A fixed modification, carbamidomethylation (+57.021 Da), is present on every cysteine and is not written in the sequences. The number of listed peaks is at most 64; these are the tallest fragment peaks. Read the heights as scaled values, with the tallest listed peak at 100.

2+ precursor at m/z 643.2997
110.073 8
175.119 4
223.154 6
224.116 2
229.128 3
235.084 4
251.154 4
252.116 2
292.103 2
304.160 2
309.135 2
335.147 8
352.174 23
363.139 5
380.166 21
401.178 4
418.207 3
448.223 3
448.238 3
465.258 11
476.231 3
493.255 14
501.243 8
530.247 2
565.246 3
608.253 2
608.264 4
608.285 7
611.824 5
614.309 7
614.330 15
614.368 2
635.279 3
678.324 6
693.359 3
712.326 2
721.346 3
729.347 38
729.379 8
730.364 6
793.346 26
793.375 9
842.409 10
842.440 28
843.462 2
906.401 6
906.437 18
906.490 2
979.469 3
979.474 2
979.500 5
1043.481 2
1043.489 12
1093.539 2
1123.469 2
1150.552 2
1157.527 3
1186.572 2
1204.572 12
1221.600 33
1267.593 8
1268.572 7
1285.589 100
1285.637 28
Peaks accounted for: y1 = 175.119, y2 = 304.160, y3 = 418.207, y4 = 565.246, y5 = 678.324, y6 = 793.346, y7 = 906.437, y8 = 1043.489, y9 = 1157.527, b4 = 380.166, b5 = 493.255, b6 = 608.285, y3-17 = 401.178, y4-64 = 501.243, y5-64 = 614.330, y7-64 = 842.440, y8-64 = 979.500, y9-64 = 1093.539, b4-17 = 363.139, b5-17 = 476.231, b7-18^2 = 352.174, a5 = 465.258, prec = 1285.589, immonium H = 110.073
Best candidate: AGNHIDIM(+15.99)NER, probability 0.99
Modifications: oxidation on M8 | Elemental formula: C51H84N18O19S | Mass error: -2.5 ppm | Share of listed intensity explained: 57% | Bond coverage: 9 of 10 | Precursor neutral mass: 1284.585 Da

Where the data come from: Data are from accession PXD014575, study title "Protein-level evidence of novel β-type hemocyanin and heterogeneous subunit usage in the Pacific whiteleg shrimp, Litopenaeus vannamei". Origin (species): Penaeus vannamei. The study asks whether hemocyanin isoforms predicted from the genome of the Pacific whiteleg shrimp, including a β-type subunit, are present as proteins, and how they are arranged in hexamer and dodecamer oligomers. Hemocyanin oligomer fractions from shrimp hemolymph were separated by size-exclusion HPLC, and each fraction was analysed by LC-MS/MS to identify its subunit isoforms. The proteins had been digested by trypsin. The measurements were made on TripleTOF 5600.